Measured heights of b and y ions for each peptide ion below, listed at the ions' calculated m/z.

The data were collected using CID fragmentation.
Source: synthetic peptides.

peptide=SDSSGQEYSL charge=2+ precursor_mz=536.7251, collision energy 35
	203.066  0.04 <b(2)>
	219.134  0.23 <y(2)>
	290.098  0.05 <b(3)>
	377.130  0.06 <b(4)>
	382.197  0.38 <y(3)>
	434.152  0.07 <b(5)>
	511.240  1.00 <y(4)>
	562.210  0.83 <b(6)>
	639.298  0.10 <y(5)>
	691.253  0.39 <b(7)>
	696.320  0.13 <y(6)>
	783.352  0.10 <y(7)>
	854.316  0.43 <b(8)>
	870.384  0.05 <y(8)>
	941.348  0.29 <b(9)>

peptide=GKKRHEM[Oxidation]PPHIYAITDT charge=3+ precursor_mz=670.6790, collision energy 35
	235.092  0.04 <y(2)>
	304.193  0.01 <b(5)++>
	314.219  0.01 <b(3)>
	336.140  0.03 <y(3)>
	368.714  0.02 <b(6)++>
	442.232  0.02 <b(7)++>
	449.224  0.02 <y(4)>
	467.237  0.01 <y(8)++>
	470.320  0.01 <b(4)>
	490.758  0.01 <b(8)++>
	515.764  0.01 <y(9)++>
	520.261  0.01 <y(5)>
	539.285  0.01 <b(9)++>
	564.290  0.02 <y(10)++>
	607.379  0.02 <b(5)>
	607.814  0.07 <b(10)++>
	637.808  0.02 <y(11)++>
	664.356  0.03 <b(11)++>
	683.325  0.01 <y(6)>
	702.329  0.01 <y(12)++>
	736.421  0.01 <b(6)>
	745.888  0.12 <b(12)++>
	781.406  0.19 <b(13)++>
	796.409  0.01 <y(7)>
	837.948  1.00 <b(14)++>
	848.909  0.01 <y(14)++>
	883.457  0.02 <b(7)>
	888.472  0.49 <b(15)++>
	912.957  0.03 <y(15)++>
	933.468  0.01 <y(8)>
	945.986  0.58 <b(16)++>
	980.509  0.01 <b(8)>
	1030.520  0.01 <y(9)>
	1127.573  0.01 <y(10)>
	1214.621  0.01 <b(10)>
	1274.609  0.01 <y(11)>
	1403.651  0.01 <y(12)>

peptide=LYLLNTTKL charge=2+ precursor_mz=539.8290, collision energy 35
	260.197  0.06 <y(2)>
	277.155  0.44 <b(2)>
	345.213  0.02 <y(6)++>
	361.245  0.04 <y(3)>
	390.239  0.26 <b(3)>
	401.755  0.03 <y(7)++>
	462.292  0.06 <y(4)>
	474.282  0.25 <b(8)++>
	483.287  0.03 <y(8)++>
	503.323  0.13 <b(4)>
	576.335  0.23 <y(5)>
	617.366  0.11 <b(5)>
	689.419  0.37 <y(6)>
	718.413  0.03 <b(6)>
	802.503  1.00 <y(7)>
	819.461  0.12 <b(7)>
	947.556  0.18 <b(8)>
	965.567  0.05 <y(8)>

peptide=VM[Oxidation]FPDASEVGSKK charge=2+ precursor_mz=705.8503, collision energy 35
	247.111  0.20 <b(2)>
	275.208  0.16 <y(2)>
	324.190  0.21 <y(6)++>
	362.240  0.13 <y(3)>
	394.180  0.32 <b(3)>
	403.224  0.05 <y(8)++>
	419.261  0.38 <y(4)>
	491.232  0.14 <b(4)>
	509.264  0.34 <y(10)++>
	518.330  0.40 <y(5)>
	582.798  0.93 <y(11)++>
	606.259  0.19 <b(5)>
	647.372  0.32 <y(6)>
	656.316  0.45 <y(12)++>
	677.296  0.80 <b(6)>
	734.404  0.12 <y(7)>
	764.328  0.07 <b(7)>
	805.441  0.35 <y(8)>
	893.371  0.14 <b(8)>
	920.468  0.15 <y(9)>
	992.439  0.10 <b(9)>
	1017.521  1.00 <y(10)>
	1049.461  0.05 <b(10)>
	1136.493  0.08 <b(11)>
	1164.589  0.79 <y(11)>
	1264.588  0.27 <b(12)>

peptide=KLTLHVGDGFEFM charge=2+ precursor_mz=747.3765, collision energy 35
	242.186  0.01 <b(2)>
	297.127  0.08 <y(2)>
	343.234  0.01 <b(3)>
	375.237  0.01 <b(7)++>
	426.169  0.02 <y(3)>
	456.318  0.04 <b(4)>
	461.261  0.01 <b(9)++>
	534.795  0.05 <b(10)++>
	573.238  0.01 <y(4)>
	576.263  0.02 <y(10)++>
	593.377  0.11 <b(5)>
	599.317  0.44 <b(11)++>
	626.787  0.01 <y(11)++>
	630.259  0.02 <y(5)>
	672.851  1.00 <b(12)++>
	683.329  0.03 <y(12)++>
	692.445  0.24 <b(6)>
	802.308  0.10 <y(7)>
	864.494  0.16 <b(8)>
	901.376  0.09 <y(8)>
	921.515  0.04 <b(9)>
	1038.435  0.15 <y(9)>
	1068.584  0.12 <b(10)>
	1151.519  0.03 <y(10)>
	1197.626  0.24 <b(11)>
	1252.567  0.06 <y(11)>
	1344.695  0.02 <b(12)>
	1365.651  0.04 <y(12)>

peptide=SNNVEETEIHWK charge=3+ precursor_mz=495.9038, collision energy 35
	147.113  0.01 <y(1)>
	167.100  0.01 <y(2)++>
	202.082  0.12 <b(2)>
	235.629  0.01 <y(3)++>
	292.171  0.02 <y(4)++>
	316.125  0.03 <b(3)>
	333.192  0.05 <y(2)>
	356.692  0.01 <y(5)++>
	407.216  0.08 <y(6)++>
	415.194  0.07 <b(4)>
	470.251  0.05 <y(3)>
	471.738  0.11 <y(7)++>
	536.259  0.23 <y(8)++>
	544.236  0.01 <b(5)>
	577.260  0.03 <b(10)++>
	583.335  0.03 <y(4)>
	585.793  0.18 <y(9)++>
	642.815  1.00 <y(10)++>
	670.299  0.01 <b(11)++>
	673.279  0.02 <b(6)>
	699.836  0.10 <y(11)++>
	712.378  0.03 <y(5)>
	774.326  0.01 <b(7)>
	813.425  0.02 <y(6)>
	903.369  0.01 <b(8)>
	942.468  0.01 <y(7)>
	1016.453  0.01 <b(9)>
	1071.510  0.01 <y(8)>
	1153.512  0.01 <b(10)>
	1170.579  0.01 <y(9)>

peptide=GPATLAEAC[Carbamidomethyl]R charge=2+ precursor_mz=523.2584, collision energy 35
	155.081  0.02 <b(2)>
	175.119  0.11 <y(1)>
	226.119  0.11 <b(3)>
	303.637  0.01 <y(5)++>
	327.166  0.10 <b(4)>
	335.150  0.12 <y(2)>
	360.179  0.02 <y(6)++>
	406.187  0.22 <y(3)>
	410.703  0.05 <y(7)++>
	440.250  0.31 <b(5)>
	446.221  0.23 <y(8)++>
	494.748  0.13 <y(9)++>
	511.287  0.22 <b(6)>
	535.229  0.39 <y(4)>
	606.266  1.00 <y(5)>
	640.330  0.10 <b(7)>
	711.367  0.05 <b(8)>
	719.350  0.41 <y(6)>
	820.398  0.45 <y(7)>
	871.398  0.11 <b(9)>
	891.435  0.08 <y(8)>
	988.488  0.01 <y(9)>

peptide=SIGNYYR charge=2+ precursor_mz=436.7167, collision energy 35
	175.119  0.02 <y(1)>
	201.123  0.22 <b(2)>
	258.145  0.02 <b(3)>
	308.148  0.01 <y(4)++>
	336.659  0.01 <y(5)++>
	338.182  0.04 <y(2)>
	372.188  0.02 <b(4)>
	393.201  0.02 <y(6)++>
	501.246  0.03 <y(3)>
	535.251  0.01 <b(5)>
	615.289  0.04 <y(4)>
	672.310  1.00 <y(5)>
	698.314  0.01 <b(6)>
	785.394  0.01 <y(6)>

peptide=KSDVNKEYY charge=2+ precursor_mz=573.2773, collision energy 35
	182.081  0.16 <y(1)>
	216.134  0.06 <b(2)>
	331.161  0.18 <b(3)>
	336.687  0.02 <b(6)++>
	345.145  0.63 <y(2)>
	401.209  0.09 <b(7)++>
	408.200  0.01 <y(6)++>
	430.230  0.12 <b(4)>
	465.714  0.08 <y(7)++>
	474.187  0.66 <y(3)>
	482.740  1.00 <b(8)++>
	509.230  0.05 <y(8)++>
	544.273  0.15 <b(5)>
	602.282  0.12 <y(4)>
	672.367  0.36 <b(6)>
	716.325  0.23 <y(5)>
	801.410  0.41 <b(7)>
	815.393  0.28 <y(6)>
	930.420  0.24 <y(7)>
	964.473  0.15 <b(8)>
	1017.452  0.73 <y(8)>

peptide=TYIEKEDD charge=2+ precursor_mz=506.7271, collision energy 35
	249.072  0.02 <y(2)>
	265.118  0.38 <b(2)>
	318.130  0.01 <y(5)++>
	318.174  0.01 <b(5)++>
	374.672  0.02 <y(6)++>
	378.114  0.08 <y(3)>
	378.202  0.08 <b(3)>
	440.208  0.03 <b(7)++>
	456.203  0.01 <y(7)++>
	507.245  0.01 <b(4)>
	635.252  0.23 <y(5)>
	635.340  0.23 <b(5)>
	748.336  1.00 <y(6)>
	764.383  0.02 <b(6)>
	879.409  0.04 <b(7)>
	911.399  0.01 <y(7)>

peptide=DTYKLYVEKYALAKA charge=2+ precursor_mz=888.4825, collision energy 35
	289.187  0.08 <y(3)>
	380.145  0.04 <b(3)>
	402.271  0.07 <y(4)>
	442.232  0.01 <b(7)++>
	447.258  0.01 <y(8)++>
	473.308  0.09 <y(5)>
	508.240  0.12 <b(4)>
	578.324  0.01 <y(10)++>
	621.324  0.47 <b(5)>
	634.866  0.05 <y(11)++>
	636.372  0.19 <y(6)>
	652.332  0.03 <b(10)++>
	687.851  0.05 <b(11)++>
	698.914  0.24 <y(12)++>
	744.393  0.05 <b(12)++>
	764.466  0.31 <y(7)>
	779.911  0.21 <b(13)++>
	780.445  0.33 <y(13)++>
	784.388  0.39 <b(6)>
	830.969  0.55 <y(14)++>
	843.959  1.00 <b(14)++>
	883.456  0.01 <b(7)>
	893.509  0.09 <y(8)>
	992.578  0.47 <y(9)>
	1012.499  0.26 <b(8)>
	1140.594  0.15 <b(9)>
	1155.641  0.96 <y(10)>
	1268.725  0.59 <y(11)>
	1303.657  0.13 <b(10)>
	1374.694  0.23 <b(11)>
	1396.820  0.05 <y(12)>
	1487.778  0.37 <b(12)>
	1558.815  0.39 <b(13)>
	1559.883  0.25 <y(13)>
	1660.931  0.01 <y(14)>

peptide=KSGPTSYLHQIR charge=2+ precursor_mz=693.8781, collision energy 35
	216.134  0.02 <b(2)>
	273.156  0.01 <b(3)>
	288.203  0.06 <y(2)>
	361.179  0.01 <b(7)++>
	370.208  0.01 <b(4)>
	415.238  0.01 <y(6)++>
	416.262  0.16 <y(3)>
	458.754  0.03 <y(7)++>
	471.256  0.02 <b(5)>
	486.251  0.01 <b(9)++>
	509.277  0.03 <y(8)++>
	550.280  0.05 <b(10)++>
	553.320  0.36 <y(4)>
	557.804  0.14 <y(9)++>
	558.288  0.11 <b(6)>
	586.315  0.54 <y(10)++>
	606.822  0.03 <b(11)++>
	629.831  1.00 <y(11)++>
	666.405  0.30 <y(5)>
	721.352  0.04 <b(7)>
	829.468  0.27 <y(6)>
	834.436  0.10 <b(8)>
	916.500  0.22 <y(7)>
	971.495  0.11 <b(9)>
	1017.548  0.06 <y(8)>
	1099.553  0.04 <b(10)>
	1114.600  0.14 <y(9)>
	1171.622  0.17 <y(10)>
	1212.637  0.10 <b(11)>
	1258.654  0.21 <y(11)>